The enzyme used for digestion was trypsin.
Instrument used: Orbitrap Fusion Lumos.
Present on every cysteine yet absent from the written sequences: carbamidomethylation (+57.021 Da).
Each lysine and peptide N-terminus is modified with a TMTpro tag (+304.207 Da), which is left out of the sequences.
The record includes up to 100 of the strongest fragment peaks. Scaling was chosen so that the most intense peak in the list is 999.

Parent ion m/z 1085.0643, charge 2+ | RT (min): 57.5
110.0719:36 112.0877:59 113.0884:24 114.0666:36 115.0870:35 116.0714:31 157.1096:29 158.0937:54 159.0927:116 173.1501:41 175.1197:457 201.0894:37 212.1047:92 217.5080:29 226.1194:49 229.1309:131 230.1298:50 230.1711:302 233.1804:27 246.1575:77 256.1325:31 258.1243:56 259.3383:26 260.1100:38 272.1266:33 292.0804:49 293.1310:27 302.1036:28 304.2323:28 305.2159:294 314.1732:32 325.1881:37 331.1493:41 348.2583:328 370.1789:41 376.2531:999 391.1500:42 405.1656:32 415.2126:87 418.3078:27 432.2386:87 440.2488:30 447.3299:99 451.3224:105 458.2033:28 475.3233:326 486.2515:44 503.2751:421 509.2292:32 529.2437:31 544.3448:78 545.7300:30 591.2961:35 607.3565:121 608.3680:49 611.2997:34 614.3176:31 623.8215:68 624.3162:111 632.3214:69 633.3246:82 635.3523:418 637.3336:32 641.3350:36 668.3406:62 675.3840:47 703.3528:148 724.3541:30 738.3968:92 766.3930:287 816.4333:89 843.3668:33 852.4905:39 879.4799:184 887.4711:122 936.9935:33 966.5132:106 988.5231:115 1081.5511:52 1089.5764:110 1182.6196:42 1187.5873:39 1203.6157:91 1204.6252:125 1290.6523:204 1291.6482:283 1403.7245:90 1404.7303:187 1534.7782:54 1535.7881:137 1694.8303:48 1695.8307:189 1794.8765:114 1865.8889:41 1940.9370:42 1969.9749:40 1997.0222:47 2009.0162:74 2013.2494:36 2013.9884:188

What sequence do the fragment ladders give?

The precursor has m/z 1085.0643 and charge 2+, which gives a neutral mass of 2168.114 Da.

Here is the y series, read from the C-terminus and starting from water plus a proton (19.018):
y1 175.1197: +156.1019 = R
y2 246.1575: +71.0378 = A
y3 432.2386: +186.0811 = W
y4 503.2751: +71.0365 = A
y5 632.3214: +129.0463 = E
y6 703.3528: +71.0314 = A
y7 816.4333: +113.0805 = L/I
y8 887.4711: +71.0378 = A
y9 988.5231: +101.0520 = T
y10 1089.5764: +101.0533 = T
y11 1203.6157: +114.0393 = N
y12 1290.6523: +87.0366 = S
y13 1403.7245: +113.0722 = L/I
y14 1534.7782: +131.0537 = M
Difference between MH+ and the last y ion: 634.34 = a gap of unknown composition

Reading the b ions from the N-terminus, with a proton (1.007) as the start:
b1 376.2531: +375.2458 = A with the terminal +304.21
b2 475.3233: +99.0702 = V
b3 635.3523: +160.0290 = C(+57.02)
b4 766.3930: +131.0407 = M
b5 879.4799: +113.0869 = L/I
b6 966.5132: +87.0333 = S

Calculated mass 2168.104 Da; matched peptide AVCMLSNTTAIAEAWAR. The masses do not tell L from I, so that choice is not read from the ladders.

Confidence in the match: almost certain, 99%
Assignments: 175.1197 y1, 246.1575 y2, 432.2386 y3, 503.2751 y4, 632.3214 y5, 703.3528 y6, 816.4333 y7, 887.4711 y8, 988.5231 y9, 1089.5764 y10, 1203.6157 y11, 1290.6523 y12, 1403.7245 y13, 1534.7782 y14, 376.2531 b1, 475.3233 b2, 635.3523 b3, 766.3930 b4, 879.4799 b5, 966.5132 b6, 157.1096 y1-H2O, 158.0937 y1-NH3, 229.1309 y2-NH3, 415.2126 y3-NH3, 486.2515 y4-NH3, 348.2583 a1, 447.3299 a2, 607.3565 a3, 738.3968 a4, 201.0894 AE internal, 230.1298 AW-CO internal, 258.1243 AW internal, 260.1100 VC internal, 272.1266 AEA internal, 292.0804 CM internal, 314.1732 IAE internal, 391.1500 VCM internal, 405.1656 CML internal, 458.2033 AEAW internal, 112.0877 Imm-R-NH3, 159.0927 Imm-W, 305.2159 intact tag, 1204.6252 y11 M+1, 1291.6482 y12 M+1